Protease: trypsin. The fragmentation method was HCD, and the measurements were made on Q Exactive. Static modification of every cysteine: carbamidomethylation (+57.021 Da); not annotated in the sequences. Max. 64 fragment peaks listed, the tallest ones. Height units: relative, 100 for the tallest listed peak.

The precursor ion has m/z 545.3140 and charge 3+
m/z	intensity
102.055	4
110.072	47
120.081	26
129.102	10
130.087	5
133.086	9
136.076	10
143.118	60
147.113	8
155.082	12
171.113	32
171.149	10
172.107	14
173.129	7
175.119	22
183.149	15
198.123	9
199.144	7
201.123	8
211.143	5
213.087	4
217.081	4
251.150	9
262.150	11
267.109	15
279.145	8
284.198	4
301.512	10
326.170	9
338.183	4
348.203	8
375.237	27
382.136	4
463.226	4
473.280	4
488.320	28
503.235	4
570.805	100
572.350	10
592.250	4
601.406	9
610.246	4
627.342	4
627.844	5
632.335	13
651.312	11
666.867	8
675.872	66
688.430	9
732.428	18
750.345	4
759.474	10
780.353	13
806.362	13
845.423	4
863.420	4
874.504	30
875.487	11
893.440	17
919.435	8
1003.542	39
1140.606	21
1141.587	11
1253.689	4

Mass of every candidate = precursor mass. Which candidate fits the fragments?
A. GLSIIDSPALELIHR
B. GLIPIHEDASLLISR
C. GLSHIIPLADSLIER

The answer is B.

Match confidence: very strong, 99%
Fragment annotation: imm. E = 102.055 | imm. H = 110.072 | a2 = 143.118 | b2 = 171.113 | internal-SL-CO = 173.129 | y1 = 175.119 | internal-IP-CO = 183.149 | internal-SL = 201.123 | internal-IP = 211.143 | internal-IH = 251.150 | y2 = 262.150 | internal-HE = 267.109 | b3 = 284.198 | internal-PIH = 348.203 | y3 = 375.237 | internal-HED = 382.136 | y4 = 488.320 | y10++ = 570.805 | y5 = 601.406 | y11++ = 627.342 | y11++ isotope = 627.844 | y12-H2O++ = 666.867 | y12++ = 675.872 | y6 = 688.430 | y13++ = 732.428 | y7 = 759.474 | y8 = 874.504 | y9 = 1003.542 | y10 = 1140.606 | y11 = 1253.689